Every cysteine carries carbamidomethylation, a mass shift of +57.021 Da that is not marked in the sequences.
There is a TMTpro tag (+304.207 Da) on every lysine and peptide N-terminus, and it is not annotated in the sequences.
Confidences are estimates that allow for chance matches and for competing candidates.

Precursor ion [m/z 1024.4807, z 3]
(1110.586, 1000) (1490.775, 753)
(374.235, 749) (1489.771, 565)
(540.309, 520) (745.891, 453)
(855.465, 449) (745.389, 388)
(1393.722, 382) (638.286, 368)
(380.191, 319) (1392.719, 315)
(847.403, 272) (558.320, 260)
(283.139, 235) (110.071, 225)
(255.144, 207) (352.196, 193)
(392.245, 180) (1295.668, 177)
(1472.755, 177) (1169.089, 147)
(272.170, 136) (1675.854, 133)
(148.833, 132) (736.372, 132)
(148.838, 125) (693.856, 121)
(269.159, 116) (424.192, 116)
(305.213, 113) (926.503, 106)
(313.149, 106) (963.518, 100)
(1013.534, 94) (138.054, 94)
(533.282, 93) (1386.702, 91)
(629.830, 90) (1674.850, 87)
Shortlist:
1. S[+79.9663]PSPPT[+79.9663]QHTGQPPGQPSAPSQLSAPR (outside chance, 30%)
2. S[+79.9663]PS[+79.9663]PPTQHTGQPPGQPSAPSQLSAPR (outside chance, 25%)
3. S[+79.9663]PSPPTQHT[+79.9663]GQPPGQPSAPSQLSAPR (outside chance, 20%)
4. SPS[+79.9663]PPT[+79.9663]QHTGQPPGQPSAPSQLSAPR (outside chance, 5%)
5. anything else (outside chance, 20%)
The fragments leave the site open.
Source protein: Rho GTPase-activating protein 17 (ARHGAP17, Q68EM7)
Location: 674-699
Protein's organism: Homo sapiens
Interpreted peaks for the first candidate: H immonium at 110.071 | y2-NH3 at 255.144 | y2 at 272.170 | internal GQP at 283.139 | cleaved tag at 305.213 | internal QPS at 313.149 | internal GQPP at 380.191 | internal QHTG at 424.192 | b3-H3PO4 at 558.320 | b3-H2O at 638.286 | y15^2+ at 745.389 | y15^2+ iso1 at 745.891 | y8 at 855.465 | y9 at 926.503 | y10 at 1013.534 | y11 at 1110.586 | y13 at 1295.668 | y14 at 1392.719 | y14 iso1 at 1393.722 | y15-NH3 at 1472.755 | y15 at 1489.771 | y15 iso1 at 1490.775 | y17 at 1674.850 | y17 iso1 at 1675.854

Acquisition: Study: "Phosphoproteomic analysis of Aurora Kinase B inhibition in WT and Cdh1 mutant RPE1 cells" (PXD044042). Sample species: Homo sapiens. Sample details: strain: RPE1; material: cells; tmt mix: wild type and Cdh1 mutant, barasertib and untreated. Proteins were cut into peptides with trypsin. Fragmentation by HCD; spectra measured on Orbitrap Eclipse.